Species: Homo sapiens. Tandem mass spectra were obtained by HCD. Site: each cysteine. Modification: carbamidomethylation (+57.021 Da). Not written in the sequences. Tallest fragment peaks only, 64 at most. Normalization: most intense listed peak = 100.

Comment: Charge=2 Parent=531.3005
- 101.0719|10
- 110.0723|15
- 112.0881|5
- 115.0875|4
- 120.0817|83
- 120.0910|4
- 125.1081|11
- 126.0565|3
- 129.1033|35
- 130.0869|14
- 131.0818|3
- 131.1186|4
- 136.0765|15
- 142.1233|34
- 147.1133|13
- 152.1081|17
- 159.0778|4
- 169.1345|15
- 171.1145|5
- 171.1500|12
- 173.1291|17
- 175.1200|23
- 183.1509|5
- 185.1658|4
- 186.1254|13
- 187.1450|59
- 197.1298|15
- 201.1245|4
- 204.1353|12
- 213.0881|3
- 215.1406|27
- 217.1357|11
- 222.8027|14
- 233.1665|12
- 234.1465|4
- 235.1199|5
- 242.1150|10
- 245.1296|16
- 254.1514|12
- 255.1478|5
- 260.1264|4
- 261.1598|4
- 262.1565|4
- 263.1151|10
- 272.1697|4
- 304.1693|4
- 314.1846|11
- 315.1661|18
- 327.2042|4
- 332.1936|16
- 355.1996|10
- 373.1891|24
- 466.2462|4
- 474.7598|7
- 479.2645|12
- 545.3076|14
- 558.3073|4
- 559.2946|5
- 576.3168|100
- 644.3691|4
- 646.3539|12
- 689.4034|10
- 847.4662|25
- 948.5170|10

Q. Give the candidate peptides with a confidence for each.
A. LTGTLPFQGK, high, 90%

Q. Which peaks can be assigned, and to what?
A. 101.07: immonium Q | 120.08: immonium F | 129.10: y1-H2O | 130.09: y1-NH3 | 131.08: int TG-CO | 147.11: y1 | 159.08: int TG | 186.13: y2-H2O | 187.15: a2 | 197.13: b2-H2O | 204.14: y2 | 215.14: b2 | 217.14: int PF-CO | 242.12: int TGT-H2O | 245.13: int PF | 254.15: b3-H2O | 260.13: int TGT | 314.18: y3-H2O | 315.17: y3-NH3 | 332.19: y3 | 355.20: b4-H2O | 373.19: int PFQ | 466.25: y9-NH3^2 | 474.76: y9^2 | 479.26: y4 | 559.29: y5-NH3 | 576.32: y5 | 689.40: y6 | 847.47: y8 | 948.52: y9

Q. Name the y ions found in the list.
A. y1, y2, y3, y4, y5, y6, y8 and y9.

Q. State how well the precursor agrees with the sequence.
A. Using the theoretical m/z of 531.3031, one obtains an error of -4.9 ppm.